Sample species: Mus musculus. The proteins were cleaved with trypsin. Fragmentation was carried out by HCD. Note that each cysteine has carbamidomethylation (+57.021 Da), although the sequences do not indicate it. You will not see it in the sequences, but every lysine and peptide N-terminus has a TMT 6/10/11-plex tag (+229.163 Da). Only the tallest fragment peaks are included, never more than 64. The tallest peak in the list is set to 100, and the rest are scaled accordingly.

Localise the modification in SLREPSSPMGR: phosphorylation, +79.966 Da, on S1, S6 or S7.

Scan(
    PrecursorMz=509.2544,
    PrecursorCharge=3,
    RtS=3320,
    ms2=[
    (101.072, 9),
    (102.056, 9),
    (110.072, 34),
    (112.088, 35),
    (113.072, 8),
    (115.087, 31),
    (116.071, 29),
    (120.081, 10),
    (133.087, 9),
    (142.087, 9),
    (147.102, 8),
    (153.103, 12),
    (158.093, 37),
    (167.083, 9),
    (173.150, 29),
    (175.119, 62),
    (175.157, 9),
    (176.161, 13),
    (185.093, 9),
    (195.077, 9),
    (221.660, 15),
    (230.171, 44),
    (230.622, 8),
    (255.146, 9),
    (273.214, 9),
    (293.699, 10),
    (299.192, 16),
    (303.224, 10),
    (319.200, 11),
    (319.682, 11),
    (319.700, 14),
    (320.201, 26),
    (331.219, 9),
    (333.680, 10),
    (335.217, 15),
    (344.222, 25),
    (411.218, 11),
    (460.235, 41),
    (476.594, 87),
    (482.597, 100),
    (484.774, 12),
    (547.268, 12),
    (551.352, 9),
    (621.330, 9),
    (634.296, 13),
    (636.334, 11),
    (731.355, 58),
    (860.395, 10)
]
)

The modification must be on S1, not on S6, to fit y(6) at 634.296, y(7) at 731.355 and y(8) at 860.395. Supporting ion data: y(5) at 547.268, y(6) at 634.296 and y(7) at 731.355. Fit: S1, not S7. Localized to S1: S(+79.97)LREPSSPMGR.

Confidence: very strong
Ions assigned:
- parent-H3PO4(3+), 476.594
- y(1), 175.119
- y(7), 731.355
- whole tag, 230.171
- y(4), 460.235
- y(1)-NH3, 158.093
- imm. R-NH3, 112.088
- y(6), 634.296
- b(7)-H3PO4(2+), 484.774
- y(5), 547.268
- y(8), 860.395
- b(3)(2+), 333.680
- imm. E, 102.056
- y(4)(2+), 230.622